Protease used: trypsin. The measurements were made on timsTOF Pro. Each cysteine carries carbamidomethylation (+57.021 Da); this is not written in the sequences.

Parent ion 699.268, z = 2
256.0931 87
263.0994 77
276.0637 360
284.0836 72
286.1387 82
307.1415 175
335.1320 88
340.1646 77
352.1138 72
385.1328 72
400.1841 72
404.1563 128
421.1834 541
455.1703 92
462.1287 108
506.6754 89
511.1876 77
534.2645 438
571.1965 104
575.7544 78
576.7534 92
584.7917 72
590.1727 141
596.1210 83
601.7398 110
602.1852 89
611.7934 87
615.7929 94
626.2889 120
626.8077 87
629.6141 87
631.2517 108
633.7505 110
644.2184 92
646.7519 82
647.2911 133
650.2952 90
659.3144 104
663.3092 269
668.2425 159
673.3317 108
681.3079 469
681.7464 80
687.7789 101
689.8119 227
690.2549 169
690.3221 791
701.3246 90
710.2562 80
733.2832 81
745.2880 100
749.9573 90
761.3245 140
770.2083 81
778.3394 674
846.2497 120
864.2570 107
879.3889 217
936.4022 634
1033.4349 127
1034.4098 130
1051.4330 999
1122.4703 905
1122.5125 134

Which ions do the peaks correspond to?
307.1415 is y2 +CK, 421.1834 is y3 +N, 534.2645 is y4 +L, 663.3092 is y5 +E, 778.3394 is y6 +D, 879.3889 is y7 +T, 936.4022 is y8 +G, 1051.4330 is y9 +D, 1122.4703 is y10 +A, 276.0637 is b2 +DC, 462.1287 is b4 +AD, 864.2570 is b8, 404.1563 is y3-NH3, 1033.4349 is y9-H2O, 1034.4098 is y9-NH3, 602.1852 is b6-H2O, 846.2497 is b8-H2O, 690.2549 is p-H2O^2

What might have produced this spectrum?
1) DCADGTDELNCK, firm, 99%